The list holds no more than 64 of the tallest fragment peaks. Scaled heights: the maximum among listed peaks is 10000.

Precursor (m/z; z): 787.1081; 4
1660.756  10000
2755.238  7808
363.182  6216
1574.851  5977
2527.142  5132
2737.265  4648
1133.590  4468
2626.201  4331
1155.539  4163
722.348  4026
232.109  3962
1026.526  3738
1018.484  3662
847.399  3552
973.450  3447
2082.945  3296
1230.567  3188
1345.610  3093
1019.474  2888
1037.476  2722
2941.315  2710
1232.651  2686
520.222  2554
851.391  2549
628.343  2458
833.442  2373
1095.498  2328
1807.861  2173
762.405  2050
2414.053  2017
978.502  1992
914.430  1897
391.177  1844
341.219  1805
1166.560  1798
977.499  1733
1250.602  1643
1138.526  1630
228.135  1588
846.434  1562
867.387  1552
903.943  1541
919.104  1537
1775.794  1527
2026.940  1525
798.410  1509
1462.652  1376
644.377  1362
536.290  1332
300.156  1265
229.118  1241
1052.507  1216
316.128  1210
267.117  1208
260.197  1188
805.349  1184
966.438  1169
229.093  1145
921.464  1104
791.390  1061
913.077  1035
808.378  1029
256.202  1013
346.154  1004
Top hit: (cam)-FWEVISDEHGIDPTGSYHGDSDLQLDR
Confidence: 55%
Could also be: anything else 45%
Peak assignments:
1660.756  10000 = y15
2755.238  7808 = y25
363.182  6216 = a2
1574.851  5977 = unassigned
2527.142  5132 = y23
2737.265  4648 = y25-H2O
1133.590  4468 = unassigned
2626.201  4331 = y24
1155.539  4163 = y10
722.348  4026 = unassigned
232.109  3962 = unassigned
1026.526  3738 = unassigned
1018.484  3662 = y9
847.399  3552 = unassigned
973.450  3447 = y18²⁺
2082.945  3296 = y19
1230.567  3188 = unassigned
1345.610  3093 = unassigned
1019.474  2888 = unassigned
1037.476  2722 = unassigned
2941.315  2710 = y26
1232.651  2686 = unassigned
520.222  2554 = b3
851.391  2549 = unassigned
628.343  2458 = unassigned
833.442  2373 = unassigned
1095.498  2328 = unassigned
1807.861  2173 = unassigned
762.405  2050 = unassigned
2414.053  2017 = y22
978.502  1992 = unassigned
914.430  1897 = b16²⁺
391.177  1844 = b2
341.219  1805 = unassigned
1166.560  1798 = unassigned
977.499  1733 = unassigned
1250.602  1643 = unassigned
1138.526  1630 = y10-NH3
228.135  1588 = unassigned
846.434  1562 = y7
867.387  1552 = unassigned
903.943  1541 = unassigned
919.104  1537 = y25³⁺
1775.794  1527 = y16
2026.940  1525 = unassigned
798.410  1509 = unassigned
1462.652  1376 = y13
644.377  1362 = y5
536.290  1332 = unassigned
300.156  1265 = unassigned
229.118  1241 = int(EV)
1052.507  1216 = unassigned
316.128  1210 = int(WE)
267.117  1208 = unassigned
260.197  1188 = unassigned
805.349  1184 = y22³⁺
966.438  1169 = unassigned
229.093  1145 = unassigned
921.464  1104 = unassigned
791.390  1061 = unassigned
913.077  1035 = unassigned
808.378  1029 = unassigned
256.202  1013 = unassigned
346.154  1004 = unassigned

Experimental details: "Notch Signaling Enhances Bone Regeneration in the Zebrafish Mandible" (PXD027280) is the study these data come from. This sample is of Danio rerio origin. The sample: material: regenerating mandible tissue. The proteins underwent trypsin digestion. Spectra from Q Exactive HF. Fragment m/z values are singly charged equivalents where a charge could be assigned, and as recorded otherwise.